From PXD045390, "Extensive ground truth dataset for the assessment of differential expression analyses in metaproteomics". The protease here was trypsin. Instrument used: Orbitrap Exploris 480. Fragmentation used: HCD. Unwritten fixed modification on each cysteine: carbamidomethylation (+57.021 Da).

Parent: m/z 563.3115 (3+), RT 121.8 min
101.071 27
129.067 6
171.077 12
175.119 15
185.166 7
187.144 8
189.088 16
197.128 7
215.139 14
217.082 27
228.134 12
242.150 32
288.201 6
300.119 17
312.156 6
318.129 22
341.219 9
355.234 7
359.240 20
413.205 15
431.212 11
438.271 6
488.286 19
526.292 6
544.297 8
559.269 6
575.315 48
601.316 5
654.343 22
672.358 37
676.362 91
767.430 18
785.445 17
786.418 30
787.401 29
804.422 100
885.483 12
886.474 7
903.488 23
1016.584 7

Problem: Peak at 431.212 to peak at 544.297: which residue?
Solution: Spacing 113.085 -> leucine or isoleucine (L/I), residue mass 113.084.

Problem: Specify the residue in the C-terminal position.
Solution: Arginine, symbol R.

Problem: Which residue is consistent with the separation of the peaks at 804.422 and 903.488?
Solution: Here the gap is 99.066, a match for valine (V) with its residue mass of 99.068.

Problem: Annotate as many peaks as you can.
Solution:
imm. Q 101.071
int(GA) 129.067
y1 175.119
int(TL-CO) 187.144
a2 189.088
int(TL-H2O) 197.128
int(TL) 215.139
b2 217.082
int(VQ) 228.134
int(LGA) 242.150
y2 288.201
b3-H2O 300.119
b3 318.129
int(LVQ) 341.219
int(LLGA) 355.234
y3 359.240
b4-H2O 413.205
b4 431.212
y4 488.286
b5-H2O 526.292
b5 544.297
y5 575.315
b6 601.316
b7-H2O 654.343
b7 672.358
y6 676.362
b8-H2O 767.430
b8 785.445
y7-H2O 786.418
y7-NH3 787.401
y7 804.422
y8-H2O 885.483
y8-NH3 886.474
y8 903.488
y9 1016.584

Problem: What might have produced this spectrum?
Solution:
- TDTLLGALVQTSEALR 99%

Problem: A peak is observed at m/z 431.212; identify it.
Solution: mz=431.212; ion=b4; description=the first 4 residues (TDTL), charge 1+

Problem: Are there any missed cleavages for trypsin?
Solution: Missed sites: 0.

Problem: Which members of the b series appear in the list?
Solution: b2, b3, b4, b5, b6, b7 and b8.